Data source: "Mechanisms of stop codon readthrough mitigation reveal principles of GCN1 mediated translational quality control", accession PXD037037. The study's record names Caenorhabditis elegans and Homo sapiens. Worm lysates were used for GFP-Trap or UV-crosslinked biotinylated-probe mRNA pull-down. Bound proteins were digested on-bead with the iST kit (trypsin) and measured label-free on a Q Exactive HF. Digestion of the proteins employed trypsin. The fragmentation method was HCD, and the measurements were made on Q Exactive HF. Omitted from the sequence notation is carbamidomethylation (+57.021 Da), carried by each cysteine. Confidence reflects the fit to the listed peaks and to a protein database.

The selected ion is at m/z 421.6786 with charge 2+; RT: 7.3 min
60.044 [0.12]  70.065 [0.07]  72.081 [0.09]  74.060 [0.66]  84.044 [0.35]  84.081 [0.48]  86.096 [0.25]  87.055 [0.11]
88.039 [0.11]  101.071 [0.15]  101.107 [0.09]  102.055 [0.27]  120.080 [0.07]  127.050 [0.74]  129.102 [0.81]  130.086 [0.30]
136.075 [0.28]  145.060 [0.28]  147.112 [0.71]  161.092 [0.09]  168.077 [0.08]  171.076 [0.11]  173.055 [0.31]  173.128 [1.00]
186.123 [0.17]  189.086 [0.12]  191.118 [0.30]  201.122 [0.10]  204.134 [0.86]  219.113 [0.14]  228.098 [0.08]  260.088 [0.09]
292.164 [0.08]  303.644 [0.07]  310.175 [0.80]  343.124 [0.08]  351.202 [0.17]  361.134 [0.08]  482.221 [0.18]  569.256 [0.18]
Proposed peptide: GDTSGDYK, 99%
Elemental formula: C34H51N9O16
Calculated mass: 841.3454 Da
Precursor mass error: -3.2 ppm
Share of listed intensity explained: 51%
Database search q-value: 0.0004
Protein match: Annexin A5 (ANXA5, P08758)
Position in protein: 302-309
Species: Homo sapiens
Fragment matches: 147.112 is y1 | 310.175 is y2 | 482.221 is y4 | 569.256 is y5 | 173.055 is b2 | 361.134 is b4 | 129.102 is y1-H2O | 130.086 is y1-NH3 | 292.164 is y2-H2O | 343.124 is b4-H2O | 145.060 is a2 | 260.088 is int SGD | 60.044 is imm. S | 74.060 is imm. T | 84.081 is imm. K-NH3 | 88.039 is imm. D | 101.107 is imm. K | 136.075 is imm. Y